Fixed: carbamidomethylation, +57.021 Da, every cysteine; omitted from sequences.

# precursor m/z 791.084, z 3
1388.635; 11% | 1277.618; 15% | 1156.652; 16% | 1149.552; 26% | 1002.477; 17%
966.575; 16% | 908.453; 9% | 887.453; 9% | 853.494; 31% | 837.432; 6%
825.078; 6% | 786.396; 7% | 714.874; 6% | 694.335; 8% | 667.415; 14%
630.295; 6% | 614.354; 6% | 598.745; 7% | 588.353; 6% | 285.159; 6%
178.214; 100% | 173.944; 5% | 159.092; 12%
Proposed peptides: {"K[+114.0429]PTLLWLQQFDTEYSFLK": 0.90}
Elemental formula: C113H167N25O31; Theoretical neutral mass: 2370.2260 Da; Explained intensity: 50%; Backbone bonds with an ion: 8 of 17; Source protein: E3 ubiquitin-protein ligase RNF213 (RNF213, Q63HN8); Observed mass: 2370.230 Da; Specificity: one end was not made by the enzyme
Fragment matches:
m/z 159.092: immonium W
m/z 630.295: y10-H2O²⁺
m/z 667.415: b5
m/z 694.335: y11-H2O²⁺
m/z 786.396: y6
m/z 853.494: b6
m/z 887.453: y7
m/z 966.575: b7
m/z 1002.477: y8
m/z 1149.552: y9
m/z 1277.618: y10
m/z 1388.635: y11-NH3

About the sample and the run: The sample was sourced from Homo sapiens. Recorded for this sample: strain: HEK293T; material: cells; genotype: mysterin RZ finger mutant (H4509A) overexpression; extract: K-ε-GG ubiquitin remnant peptide enrichment. The digesting enzyme was trypsin. Instrument used: Orbitrap Fusion Lumos. Fragmentation used: HCD.